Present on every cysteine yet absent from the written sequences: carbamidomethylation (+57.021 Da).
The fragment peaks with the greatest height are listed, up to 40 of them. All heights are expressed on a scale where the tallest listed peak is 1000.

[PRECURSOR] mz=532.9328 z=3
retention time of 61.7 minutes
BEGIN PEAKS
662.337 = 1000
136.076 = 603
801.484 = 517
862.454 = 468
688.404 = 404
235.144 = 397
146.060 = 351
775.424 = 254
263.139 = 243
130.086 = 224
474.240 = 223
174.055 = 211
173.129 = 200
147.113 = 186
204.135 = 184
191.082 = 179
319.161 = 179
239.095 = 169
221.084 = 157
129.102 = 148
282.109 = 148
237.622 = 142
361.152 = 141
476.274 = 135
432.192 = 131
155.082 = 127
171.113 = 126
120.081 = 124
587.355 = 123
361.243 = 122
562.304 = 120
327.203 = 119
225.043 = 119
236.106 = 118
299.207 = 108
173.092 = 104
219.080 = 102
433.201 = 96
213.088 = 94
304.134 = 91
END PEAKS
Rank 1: LGGVM(ox)AW(kyn)SLGEDTLK - 90%
Mods: oxidation on M5 and oxidation to kynurenine on W7; Elemental formula: C69H113N17O24S; Calculated mass: 1595.7865 Da; Precursor error: -6.2 ppm; Bond coverage: 9 of 14; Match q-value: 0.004; Species: Aspergillus oryzae; Measured neutral mass: 1595.777 Da
Fragment assignments: [(147.113, "y1"), (361.243, "y3"), (476.274, "y4"), (662.337, "y6"), (775.424, "y7"), (862.454, "y8"), (171.113, "b2"), (327.203, "b4"), (474.240, "b5"), (129.102, "y1-H2O"), (130.086, "y1-NH3"), (299.207, "a4"), (304.134, "internal GVM(ox)"), (361.152, "internal GGVM(ox)")]

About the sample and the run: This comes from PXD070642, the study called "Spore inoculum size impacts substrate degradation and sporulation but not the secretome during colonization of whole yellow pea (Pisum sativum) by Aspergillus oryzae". Species in the dataset: Lathyrus oleraceus and Aspergillus oryzae RIB40. Aqueous extracts of colonized peas; SDC lysis, TCEP/CAA reduction-alkylation, Lys-C/trypsin digestion, C18 cleanup; nanoLC C18 85 min gradient, Orbitrap Exploris 480 DDA HCD, technical triplicates. Recorded for this sample: material: aqueous extract of colonized pea; time: 7 days; medium: whole yellow pea (solid-state fermentation). Enzyme used for proteolysis: trypsin. For these measurements the instrument was Orbitrap Exploris 480.